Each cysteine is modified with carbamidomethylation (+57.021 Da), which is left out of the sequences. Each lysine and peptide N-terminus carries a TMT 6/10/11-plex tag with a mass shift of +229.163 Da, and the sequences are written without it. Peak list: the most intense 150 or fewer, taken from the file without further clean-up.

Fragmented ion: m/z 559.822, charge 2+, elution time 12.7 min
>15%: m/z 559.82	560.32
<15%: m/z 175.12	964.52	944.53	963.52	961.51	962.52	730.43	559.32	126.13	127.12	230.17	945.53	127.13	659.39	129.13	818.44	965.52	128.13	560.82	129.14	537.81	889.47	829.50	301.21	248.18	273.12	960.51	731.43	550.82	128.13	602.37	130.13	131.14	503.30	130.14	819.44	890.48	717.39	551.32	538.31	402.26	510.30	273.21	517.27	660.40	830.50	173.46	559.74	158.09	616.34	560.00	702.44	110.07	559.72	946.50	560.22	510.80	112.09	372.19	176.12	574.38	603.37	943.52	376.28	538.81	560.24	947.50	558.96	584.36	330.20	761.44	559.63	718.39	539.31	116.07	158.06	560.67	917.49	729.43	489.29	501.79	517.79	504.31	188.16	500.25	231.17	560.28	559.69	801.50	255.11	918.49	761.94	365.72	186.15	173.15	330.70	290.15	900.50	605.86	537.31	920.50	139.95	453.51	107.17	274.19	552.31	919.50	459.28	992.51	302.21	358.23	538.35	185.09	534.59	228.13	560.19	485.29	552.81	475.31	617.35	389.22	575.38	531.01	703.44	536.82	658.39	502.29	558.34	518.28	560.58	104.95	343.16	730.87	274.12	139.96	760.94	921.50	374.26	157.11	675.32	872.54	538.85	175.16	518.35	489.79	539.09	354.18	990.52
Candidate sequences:
1. ATTVGAVDR (confident)
Modifications: only the fixed ones; Molecular formula: C44[13C]4H84N13[15N]O16; Monoisotopic mass: 1117.6294 Da; Explained intensity: 58%; Backbone bonds with an ion: 8 of 8; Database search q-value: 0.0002; Neutral mass: 1117.629 Da; Order not shown by the fragments: none
Fragment matches:
immonium R-NH3: 112.09
reporter: 126.13
reporter: 127.12
reporter: 127.13
reporter: 128.13
reporter: 128.13
reporter: 129.13
reporter: 129.14
reporter: 130.13
reporter: 130.14
reporter: 131.14
y1-H2O: 157.11
y1-NH3: 158.09
y1: 175.12
y1 13C: 176.12
int. VGA: 228.13
intact tag: 230.17
intact tag 13C: 231.17
y2-NH3: 273.12
a1: 273.21
y2-NH3 13C: 274.12
y2: 290.15
b1: 301.21
b1 13C: 302.21
int. GAVD: 343.16
y3-NH3: 372.19
a2: 374.26
y3: 389.22
b2: 402.26
a3: 475.31
b3-H2O: 485.29
y5-NH3: 500.25
b3: 503.30
b3 13C: 504.31
y5: 517.27
p-H2O++: 550.82
p-H2O++ 13C: 551.32
p++: 559.82
a4: 574.38
a4 13C: 575.38
b4-H2O: 584.36
b4: 602.37
b4 13C: 603.37
y6: 616.34
b5: 659.39
b5 13C: 660.40
a6: 702.44
a6 13C: 703.44
y7: 717.39
y7 13C: 718.39
b6: 730.43
b6 13C: 731.43
a7: 801.50
y8: 818.44
y8 13C: 819.44
b7: 829.50
b7 13C: 830.50
b8: 944.53
b8 13C: 945.53

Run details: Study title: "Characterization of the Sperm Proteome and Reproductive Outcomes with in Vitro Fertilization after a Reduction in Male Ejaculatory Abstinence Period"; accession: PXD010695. Source species: Homo sapiens. Recorded for this sample: material: sperm from semen; clinical group: normal. Enzyme: trypsin. Acquisition: HCD on Orbitrap Fusion.